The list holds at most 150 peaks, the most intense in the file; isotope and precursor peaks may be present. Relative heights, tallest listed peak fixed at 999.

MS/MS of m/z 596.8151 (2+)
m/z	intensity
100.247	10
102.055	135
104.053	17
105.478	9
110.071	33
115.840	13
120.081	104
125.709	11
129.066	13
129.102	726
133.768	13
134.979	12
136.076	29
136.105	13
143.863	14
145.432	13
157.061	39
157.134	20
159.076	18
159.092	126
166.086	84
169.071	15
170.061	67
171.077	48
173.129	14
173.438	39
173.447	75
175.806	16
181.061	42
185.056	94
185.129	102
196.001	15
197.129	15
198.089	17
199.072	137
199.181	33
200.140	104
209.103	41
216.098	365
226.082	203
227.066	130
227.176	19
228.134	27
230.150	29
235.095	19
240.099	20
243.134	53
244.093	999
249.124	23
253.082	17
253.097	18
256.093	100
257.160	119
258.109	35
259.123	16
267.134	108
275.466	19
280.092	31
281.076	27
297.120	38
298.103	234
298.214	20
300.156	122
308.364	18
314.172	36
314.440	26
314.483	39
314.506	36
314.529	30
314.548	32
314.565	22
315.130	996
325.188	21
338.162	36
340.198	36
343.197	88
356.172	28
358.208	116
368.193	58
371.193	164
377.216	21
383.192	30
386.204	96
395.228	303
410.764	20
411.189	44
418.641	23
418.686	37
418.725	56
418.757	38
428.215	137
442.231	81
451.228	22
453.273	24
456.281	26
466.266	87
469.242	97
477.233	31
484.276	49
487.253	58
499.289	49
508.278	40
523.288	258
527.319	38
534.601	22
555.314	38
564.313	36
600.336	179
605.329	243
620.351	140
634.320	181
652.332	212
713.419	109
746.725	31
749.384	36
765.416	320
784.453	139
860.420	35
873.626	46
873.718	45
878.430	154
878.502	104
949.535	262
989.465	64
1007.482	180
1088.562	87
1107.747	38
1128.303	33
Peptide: NEALLEGAKTF
P(correct): 99%
Lower-ranked matches: -
Formula: C53H85N13O18
Monoisotopic mass: 1191.6136 Da
Bonds covered: 9 of 10
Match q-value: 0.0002
Protein's organism: Homo sapiens
Neutral mass: 1191.616 Da
Order taken from the database: N1-E2
Peak annotations: 102.055 -> E immonium; 120.081 -> F immonium; 129.066 -> internal GA; 157.134 -> internal AL-CO; 166.086 -> y1; 185.129 -> internal AL; 199.181 -> internal LL-CO; 200.140 -> internal AK; 216.098 -> a2; 226.082 -> b2-H2O; 227.066 -> b2-NH3; 227.176 -> internal LL; 230.150 -> internal KT; 240.099 -> internal EGA-H2O; 243.134 -> internal LE; 244.093 -> b2; 249.124 -> y2-H2O; 257.160 -> internal GAK; 258.109 -> internal EGA; 267.134 -> y2; 297.120 -> b3-H2O; 298.103 -> b3-NH3; 298.214 -> internal ALL; 300.156 -> internal LEG; 314.172 -> internal EAL; 315.130 -> b3; 358.208 -> internal GAKT; 371.193 -> internal LEGA; 377.216 -> y3-H2O; 386.204 -> internal EGAK; 395.228 -> y3; 411.189 -> b4-NH3; 428.215 -> b4; 466.266 -> y4; 523.288 -> y5; 634.320 -> y6-H2O; 652.332 -> y6; 765.416 -> y7; 878.502 -> y8; 949.535 -> y9

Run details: The origin of the sample is Homo sapiens. These are peptides measured without any protease digest. MS/MS acquired on Orbitrap Fusion.